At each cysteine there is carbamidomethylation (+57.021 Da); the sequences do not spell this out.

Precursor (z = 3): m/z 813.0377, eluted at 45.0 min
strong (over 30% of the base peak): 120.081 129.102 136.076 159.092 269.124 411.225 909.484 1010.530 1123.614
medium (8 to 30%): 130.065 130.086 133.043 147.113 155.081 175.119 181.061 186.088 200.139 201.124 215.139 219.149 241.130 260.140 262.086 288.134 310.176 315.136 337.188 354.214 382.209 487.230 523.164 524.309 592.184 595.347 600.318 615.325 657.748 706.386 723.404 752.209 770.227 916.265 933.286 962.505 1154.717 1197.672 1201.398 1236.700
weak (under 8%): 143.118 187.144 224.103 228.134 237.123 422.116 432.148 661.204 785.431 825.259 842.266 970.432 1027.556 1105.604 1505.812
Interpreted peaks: 129.102 = y1-18; 130.086 = y1-17; 133.043 = imm(C(cam)); 136.076 = imm(Y); 147.113 = y1; 155.081 = int PG; 159.092 = imm(W); 187.144 = int LT-28; 200.139 = int NI-28; 215.139 = int LT; 228.134 = int NI; 260.140 = int TW-28; 262.086 = b2; 269.124 = int PGN; 288.134 = int TW; 310.176 = y2; 382.209 = int PGNI; 411.225 = y3; 422.116 = b3; 487.230 = int TWQA; 523.164 = b4; 524.309 = y4; 592.184 = b5-18; 595.347 = y5; 723.404 = y6; 752.209 = b6-18; 770.227 = b6; 909.484 = y7; 916.265 = b7-17; 933.286 = b7; 1010.530 = y8; 1105.604 = y9-18; 1123.614 = y9; 1201.398 = b10; 1236.700 = y10
Ranked matches:
* NM(+15.99)CTSCYPGNILTWQALTYK, confident
Modified residues: oxidation on M2
Calculated monoisotopic mass: 2436.0912 Da
Precursor error: +0.0 ppm
Bond coverage: 15 of 19
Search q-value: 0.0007

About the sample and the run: Proteolysis was carried out with trypsin. Peptides were fragmented with HCD and the spectra were recorded on Q Exactive HF.